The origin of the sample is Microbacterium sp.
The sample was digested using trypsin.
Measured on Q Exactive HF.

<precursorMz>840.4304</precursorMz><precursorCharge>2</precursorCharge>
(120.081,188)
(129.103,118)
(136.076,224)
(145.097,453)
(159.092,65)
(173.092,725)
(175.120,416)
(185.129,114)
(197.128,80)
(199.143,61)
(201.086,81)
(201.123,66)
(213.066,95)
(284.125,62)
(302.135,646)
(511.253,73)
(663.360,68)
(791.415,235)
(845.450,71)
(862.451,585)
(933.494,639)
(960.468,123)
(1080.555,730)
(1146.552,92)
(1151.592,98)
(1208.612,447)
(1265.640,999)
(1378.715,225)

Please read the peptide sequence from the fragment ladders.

At charge 2+, a precursor m/z of 840.4304 gives a neutral mass of 1678.846 Da.

y-ion series, C-terminus onward, starting at 19.018 (water plus a proton):
y1 175.120: +156.102 = R
y(n) 663.360: +488.240 = a gap that this step does not resolve
y(n) 791.415: +128.055 = Q
y(n) 862.451: +71.036 = A
y(n) 933.494: +71.043 = A
y(n) 1080.555: +147.061 = F
y(n) 1151.592: +71.037 = A
y(n) 1208.612: +57.020 = G
y(n) 1265.640: +57.028 = G
y(n) 1378.715: +113.075 = L/I
Spacing between the final y ion and MH+: 301.14 = a gap that this step does not resolve

b series | from N-terminus | start H+ (1.007):
b2 173.092: +172.085 = maybe A + T; order not shown
b3 302.135: +129.043 = E

Putting the steps together: {172.085}ELGGAFAAQ{488.240}R. This is not a full sequence. L = Leu or Ile.

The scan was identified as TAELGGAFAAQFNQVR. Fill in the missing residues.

Gap 172.085 -> TA (172.085)
Gap 488.240 -> FNQV (488.238)
Calculated mass 1678.843 Da; observed 1678.846 Da.

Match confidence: 99%
Labelled peaks: y1 at 175.120, y5 at 663.360, y6 at 791.415, y7 at 862.451, y8 at 933.494, y9 at 1080.555, y10 at 1151.592, y11 at 1208.612, y12 at 1265.640, y13 at 1378.715, b2 at 173.092, b3 at 302.135, b3-H2O at 284.125, b6-H2O at 511.253, b12-H2O at 1146.552, a2 at 145.097, int. AE at 201.086, F immonium at 120.081